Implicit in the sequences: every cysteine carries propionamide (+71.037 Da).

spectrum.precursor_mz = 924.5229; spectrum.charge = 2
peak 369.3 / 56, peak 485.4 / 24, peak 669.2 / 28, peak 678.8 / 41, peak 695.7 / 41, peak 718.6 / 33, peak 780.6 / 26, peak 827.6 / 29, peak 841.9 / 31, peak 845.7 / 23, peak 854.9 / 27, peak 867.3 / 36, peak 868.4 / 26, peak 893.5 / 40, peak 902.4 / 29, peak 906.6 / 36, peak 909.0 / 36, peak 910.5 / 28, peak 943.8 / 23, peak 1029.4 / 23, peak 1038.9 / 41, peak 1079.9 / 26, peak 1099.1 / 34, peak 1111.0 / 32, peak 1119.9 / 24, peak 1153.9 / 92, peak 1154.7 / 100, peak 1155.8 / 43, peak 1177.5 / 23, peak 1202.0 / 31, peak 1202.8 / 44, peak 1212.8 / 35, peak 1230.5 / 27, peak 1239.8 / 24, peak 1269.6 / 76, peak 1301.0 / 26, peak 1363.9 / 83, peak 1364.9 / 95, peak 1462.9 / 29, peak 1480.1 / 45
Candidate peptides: {"ISGLNPLPNPSYLLPPR": "fairly high, 85%", "other": "very low, 15%"}
Modified residues: none
Calculated monoisotopic mass: 1847.0305 Da
Precursor mass error: +0.4 ppm
Intensity explained: 29%
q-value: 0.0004
Protein match: Alpha-internexin (INA, Q16352)
Residues: 414-430
Measured neutral mass: 1847.031 Da
Specificity: one end was not made by the enzyme
Ion assignments:
| m/z | ion |
|---|---|
| 369.3 | y3 |
| 485.4 | b5 |
| 695.7 | b7 |
| 827.6 | y7-H2O |
| 845.7 | y7 |
| 906.6 | b9 |
| 1153.9 | y10 |
| 1363.9 | y12 |
| 1462.9 | b14-NH3 |
| 1480.1 | b14 |

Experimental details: Organism: Homo sapiens. Enzyme used for proteolysis: trypsin. Spectra were recorded on LTQ Orbitrap Velos using CID fragmentation. Fragment masses are of low resolution, good to about 0.5 m/z.